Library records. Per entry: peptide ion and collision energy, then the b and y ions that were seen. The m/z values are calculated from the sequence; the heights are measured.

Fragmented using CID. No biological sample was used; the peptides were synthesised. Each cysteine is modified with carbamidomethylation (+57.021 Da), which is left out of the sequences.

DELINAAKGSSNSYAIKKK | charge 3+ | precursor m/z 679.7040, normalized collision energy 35
• 783.934 / 100.00 y15^2+
• 840.476 / 75.15 y16^2+
• 897.018 / 43.63 y17^2+
• 946.000 / 33.15 b18^2+
• 358.161 / 24.28 b3
• 245.077 / 22.84 b2
• 726.912 / 16.56 y14^2+
• 727.362 / 16.56 b7
• 656.325 / 10.95 b6
• 691.394 / 8.37 y13^2+
• 587.424 / 7.22 y5
• 644.312 / 5.98 b13^2+
• 750.487 / 5.44 y6
• 471.245 / 4.77 b4
• 837.519 / 3.69 y7
• 275.208 / 3.03 y2
• 1182.648 / 2.83 y11
• 476.285 / 2.77 y8^2+
• 403.303 / 2.71 y3
• 516.387 / 2.67 y4
• 519.801 / 2.48 y9^2+
• 817.905 / 2.45 b16^2+
• 881.952 / 1.98 b17^2+
• 563.317 / 1.90 y10^2+
• 600.796 / 1.77 b12^2+
• 999.511 / 1.76 b10
• 725.844 / 1.67 b14^2+
• 761.363 / 1.53 b15^2+
• 1038.594 / 1.44 y9
• 419.263 / 1.32 y7^2+
• 951.562 / 1.27 y8
• 912.479 / 1.17 b9
• 1125.626 / 0.83 y10
• 500.259 / 0.74 b10^2+
• 1200.585 / 0.70 b12
• 1287.618 / 0.68 b13
• 961.539 / 0.67 y18^2+
• 375.747 / 0.62 y6^2+
• 585.288 / 0.60 b5
• 1634.802 / 0.59 b16
• 1310.743 / 0.50 y12
• 1086.543 / 0.50 b11
• 456.743 / 0.48 b9^2+
• 1521.718 / 0.47 b15
• 855.457 / 0.44 b8
• 428.232 / 0.28 b8^2+
• 1450.681 / 0.23 b14
• 294.216 / 0.13 y5^2+
• 202.155 / 0.11 y3^2+
• 1381.780 / 0.10 y13
• 1762.897 / 0.06 b17

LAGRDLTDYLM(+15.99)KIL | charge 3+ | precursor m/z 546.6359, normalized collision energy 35
• 753.903 / 100.00 b13^2+
• 697.361 / 28.66 b12^2+
• 503.254 / 21.03 b9^2+
• 727.390 / 9.02 y12^2+
• 727.410 / 9.02 b7
• 633.313 / 7.56 b11^2+
• 633.400 / 7.56 y5
• 520.316 / 5.59 y4
• 421.722 / 3.35 b8^2+
• 398.736 / 2.57 y6^2+
• 842.437 / 2.19 b8
• 559.796 / 1.67 b10^2+
• 762.908 / 1.65 y13^2+
• 796.464 / 1.54 y6
• 373.281 / 1.52 y3
• 456.249 / 1.31 y7^2+
• 1005.500 / 1.25 b9
• 911.491 / 1.25 y7
• 317.204 / 1.16 y5^2+
• 364.208 / 0.93 b7^2+
• 626.362 / 0.75 b6
• 245.186 / 0.66 y2
• 1265.620 / 0.56 b11
• 1118.584 / 0.38 b10
• 185.128 / 0.38 b2
• 513.278 / 0.31 b5
• 506.773 / 0.23 y8^2+
• 313.685 / 0.21 b6^2+
• 1012.538 / 0.14 y8
• 257.143 / 0.08 b5^2+
• 1393.714 / 0.05 b12
• 242.150 / 0.01 b3

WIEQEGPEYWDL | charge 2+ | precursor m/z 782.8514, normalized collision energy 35
• 686.314 / 100.00 b5
• 879.388 / 82.86 y7
• 1132.495 / 68.90 b9
• 969.431 / 65.33 b8
• 1318.574 / 58.64 b10
• 743.336 / 55.13 b6
• 596.271 / 50.20 y4
• 433.208 / 32.42 y3
• 822.367 / 31.25 y6
• 1136.490 / 30.54 y9
• 1008.431 / 29.44 y8
• 557.272 / 29.27 b4
• 429.213 / 26.03 b3
• 247.129 / 17.79 y2
• 1433.601 / 11.24 b11
• 300.171 / 9.42 b2
• 1265.532 / 2.94 y10
• 1378.616 / 0.41 y11

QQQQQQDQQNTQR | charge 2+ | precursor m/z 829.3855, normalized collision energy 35
• 1017.471 / 100.00 y8
• 774.385 / 92.24 y6
• 518.268 / 86.33 y4
• 701.327 / 80.86 y11^2+
• 1145.529 / 66.46 y9
• 646.327 / 57.81 y5
• 303.178 / 51.56 y2
• 889.412 / 49.05 y7
• 1401.646 / 42.38 y11
• 404.225 / 34.28 y3
• 765.356 / 31.49 y12^2+
• 385.183 / 30.93 b3
• 1254.546 / 27.93 b10
• 884.386 / 27.17 b7
• 637.298 / 25.49 y10^2+
• 1483.652 / 21.61 b12
• 257.124 / 21.41 b2
• 769.359 / 19.04 b6
• 513.242 / 17.55 b4
• 1140.503 / 13.93 b9
• 641.300 / 9.47 b5

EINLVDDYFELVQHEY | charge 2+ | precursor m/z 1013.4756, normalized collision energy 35
• 1457.622 / 100.00 y11
• 675.310 / 64.40 y5
• 788.394 / 51.81 y6
• 1064.505 / 50.63 y8
• 917.436 / 44.19 y7
• 1556.690 / 38.70 y12
• 1351.642 / 34.84 b11
• 1342.595 / 26.22 y10
• 1450.710 / 24.48 b12
• 576.241 / 23.88 y4
• 1227.568 / 23.68 y9
• 1238.558 / 23.07 b10
• 448.183 / 21.13 y3
• 1109.515 / 18.57 b9
• 569.329 / 17.65 b5
• 470.261 / 13.50 b4
• 962.447 / 11.74 b8
• 922.939 / 8.61 b15^2+
• 1669.774 / 6.62 y13
• 357.177 / 6.30 b3
• 1578.769 / 5.51 b13
• 799.383 / 5.49 b7
• 684.356 / 5.05 b6
• 1715.828 / 3.76 b14
• 1783.817 / 2.89 y14
• 835.391 / 1.47 y13^2+
• 778.849 / 1.44 y12^2+
• 311.124 / 1.19 y2
• 948.954 / 0.64 y15^2+
• 671.801 / 0.49 y10^2+
• 729.315 / 0.33 y11^2+
• 1844.870 / 0.06 b15
• 614.288 / 0.04 y9^2+

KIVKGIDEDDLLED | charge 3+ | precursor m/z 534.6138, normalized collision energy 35
• 734.898 / 100.00 b13^2+
• 670.377 / 67.58 b12^2+
• 613.835 / 9.22 b11^2+
• 263.087 / 4.97 y2
• 526.371 / 4.81 b5
• 469.350 / 2.06 b4
• 680.828 / 1.57 y12^2+
• 376.171 / 1.31 y3
• 604.282 / 1.07 y5
• 341.255 / 1.04 b3
• 489.255 / 0.79 y4
• 499.779 / 0.79 b9^2+
• 557.293 / 0.69 b10^2+
• 639.455 / 0.57 b6
• 171.131 / 0.40 b3^2+
• 442.266 / 0.40 b8^2+
• 242.186 / 0.36 b2
• 754.482 / 0.35 b7
• 719.309 / 0.29 y6
• 883.525 / 0.28 b8
• 235.178 / 0.25 b4^2+
• 320.231 / 0.19 b6^2+
• 848.352 / 0.13 y7
• 998.552 / 0.11 b9
• 1226.663 / 0.08 b11
• 1113.579 / 0.06 b10
• 1339.747 / 0.02 b12
• 1261.579 / 0.02 y11
• 963.379 / 0.01 y8
• 1468.789 / 0.01 b13
• 1076.463 / 0.01 y9

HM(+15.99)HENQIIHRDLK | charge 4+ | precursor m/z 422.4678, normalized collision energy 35
• 476.558 / 100.00 b11^3+
• 260.197 / 37.28 y2
• 397.156 / 20.75 b6^2+
• 568.830 / 11.39 y9^2+
• 453.698 / 7.37 b7^2+
• 386.182 / 7.27 b9^3+
• 511.809 / 6.65 y8^2+
• 261.161 / 5.82 y6^3+
• 379.556 / 5.69 y9^3+
• 447.780 / 5.37 y7^2+
• 531.325 / 5.30 y4
• 510.240 / 5.15 b8^2+
• 391.238 / 5.04 y6^2+
• 334.696 / 4.88 y5^2+
• 341.542 / 4.76 y8^3+
• 147.113 / 4.59 y1
• 276.105 / 4.15 b4^2+
• 333.127 / 3.70 b5^2+
• 517.268 / 3.59 y12^3+
• 375.224 / 3.31 y3
• 468.257 / 3.30 y11^3+
• 633.352 / 2.64 y10^2+
• 266.166 / 2.46 y4^2+
• 438.216 / 2.42 b10^3+
• 285.102 / 2.35 b2
• 211.584 / 2.13 b3^2+
• 578.769 / 1.59 b9^2+
• 265.106 / 1.40 b6^3+
• 793.305 / 1.20 b6
• 665.246 / 1.02 b5
• 668.384 / 0.96 y5
• 143.054 / 0.78 b2^2+
• 188.116 / 0.56 y3^2+
• 714.333 / 0.44 b11^2+
• 184.406 / 0.40 b4^3+
• 222.420 / 0.37 b5^3+
• 906.389 / 0.31 b7
• 781.468 / 0.28 y6
• 1019.473 / 0.26 b8
• 141.392 / 0.22 b3^3+
• 177.780 / 0.20 y4^3+
• 223.466 / 0.18 y5^3+
• 775.399 / 0.12 y12^2+
• 894.552 / 0.11 y7

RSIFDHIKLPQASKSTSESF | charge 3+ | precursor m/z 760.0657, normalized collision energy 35
• 1168.548 / 100.00 y11
• 705.367 / 89.11 y13^2+
• 619.320 / 70.26 b5
• 555.825 / 65.72 b9^2+
• 830.439 / 45.12 y15^2+
• 869.463 / 35.64 b7
• 499.283 / 34.99 b8^2+
• 584.778 / 28.91 y11^2+
• 378.693 / 28.44 b6^2+
• 703.899 / 27.69 b12^2+
• 1013.539 / 26.68 b18^2+
• 1110.642 / 26.51 b9
• 668.380 / 24.05 b11^2+
• 811.462 / 22.36 b14^2+
• 1281.632 / 19.91 y12
• 641.320 / 16.99 y12^2+
• 943.437 / 16.92 y9
• 997.558 / 15.98 b8
• 872.400 / 14.86 y8
• 435.235 / 14.00 b7^2+
• 949.018 / 12.04 b17^2+
• 1057.055 / 10.03 b19^2+
• 905.502 / 9.32 b16^2+
• 854.978 / 8.87 b15^2+
• 604.351 / 8.17 b10^2+
• 785.368 / 7.21 y7
• 657.273 / 5.15 y6
• 1071.495 / 4.53 y10
• 253.118 / 4.36 y2
• 1409.727 / 4.32 y13
• 747.415 / 4.26 b13^2+
• 504.293 / 3.78 b4
• 570.241 / 2.93 y5
• 1018.028 / 2.87 y18^2+
• 1061.544 / 2.59 y19^2+
• 961.486 / 1.93 y17^2+
• 469.193 / 1.43 y4
• 382.161 / 1.40 y3
• 357.224 / 1.22 b3
• 472.222 / 1.04 y9^2+
• 536.251 / 0.73 y10^2+
• 244.140 / 0.66 b2
• 1522.811 / 0.53 y14
• 1207.695 / 0.50 b10
• 393.187 / 0.32 y7^2+
• 436.703 / 0.26 y8^2+
• 756.379 / 0.22 b6
• 1406.790 / 0.06 b12

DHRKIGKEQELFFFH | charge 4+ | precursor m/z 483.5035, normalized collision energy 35
• 597.282 / 100.00 y4
• 445.577 / 58.89 b11^3+
• 450.214 / 56.64 y3
• 156.077 / 34.20 y1
• 710.366 / 19.59 y5
• 407.883 / 17.71 b10^3+
• 814.931 / 17.69 b13^2+
• 741.397 / 17.44 b12^2+
• 611.320 / 16.63 b10^2+
• 303.145 / 16.56 y2
• 299.145 / 16.04 y4^2+
• 560.307 / 15.25 y13^3+
• 592.646 / 14.34 b14^3+
• 543.623 / 13.31 b13^3+
• 697.859 / 12.71 y11^2+
• 667.862 / 12.60 b11^2+
• 641.317 / 11.05 y10^2+
• 494.600 / 9.58 b12^3+
• 546.799 / 9.30 b9^2+
• 650.373 / 8.27 b5
• 269.148 / 7.76 b4^2+
• 409.194 / 7.31 b3
• 427.880 / 7.15 y10^3+
• 508.273 / 6.31 y12^3+
• 418.248 / 5.14 b7^2+
• 355.687 / 4.79 y5^2+
• 364.868 / 4.65 b9^3+
• 253.093 / 4.48 b2
• 325.690 / 4.38 b5^2+
• 225.610 / 3.14 y3^2+
• 354.201 / 2.95 b6^2+
• 839.409 / 2.85 y6
• 420.208 / 1.62 y6^2+
• 236.470 / 1.51 b6^3+
• 205.101 / 1.26 b3^2+
• 605.993 / 1.26 y14^3+
• 322.182 / 1.18 b8^3+
• 548.759 / 1.16 y8^2+
• 217.463 / 1.02 b5^3+
• 707.395 / 0.86 b6
• 835.490 / 0.74 b7
• 1096.510 / 0.59 y8
• 279.168 / 0.48 b7^3+
• 964.532 / 0.35 b8
• 152.076 / 0.26 y2^2+
• 482.770 / 0.22 b8^2+
• 967.467 / 0.21 y7
• 1221.633 / 0.20 b10
• 1092.591 / 0.08 b9
• 137.070 / 0.04 b3^3+
• 1281.626 / 0.02 y10